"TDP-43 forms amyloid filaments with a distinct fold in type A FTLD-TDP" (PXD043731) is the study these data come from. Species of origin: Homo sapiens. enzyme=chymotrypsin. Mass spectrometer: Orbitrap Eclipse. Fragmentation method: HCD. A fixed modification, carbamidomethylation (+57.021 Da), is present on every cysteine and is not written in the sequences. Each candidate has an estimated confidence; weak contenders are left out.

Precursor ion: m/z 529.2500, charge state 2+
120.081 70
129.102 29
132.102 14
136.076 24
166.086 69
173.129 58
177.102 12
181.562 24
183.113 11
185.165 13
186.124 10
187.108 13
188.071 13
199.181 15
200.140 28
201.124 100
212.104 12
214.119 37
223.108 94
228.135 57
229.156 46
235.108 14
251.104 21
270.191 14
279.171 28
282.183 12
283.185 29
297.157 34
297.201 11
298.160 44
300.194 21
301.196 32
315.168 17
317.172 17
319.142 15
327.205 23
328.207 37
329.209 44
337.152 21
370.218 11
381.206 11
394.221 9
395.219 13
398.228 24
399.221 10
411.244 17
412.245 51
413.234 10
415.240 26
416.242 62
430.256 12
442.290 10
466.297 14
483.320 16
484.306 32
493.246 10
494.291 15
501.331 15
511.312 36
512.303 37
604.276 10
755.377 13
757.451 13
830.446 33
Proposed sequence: SYGSGLGVGGGF
Estimated confidence: probable, 90%
Not ruled out: none in contention
Elemental formula: C47H68N12O16
Precursor error: -2.1 ppm
Intensity explained: 20%
Backbone bonds with an ion: 5 of 11
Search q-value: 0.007
Measured neutral mass: 1056.485 Da
Assignments:
immonium F: 120.081
immonium Y: 136.076
y1: 166.086
y2: 223.108
b2: 251.104
y4-H2O: 319.142
y4: 337.152
y6: 493.246
b7-H2O: 604.276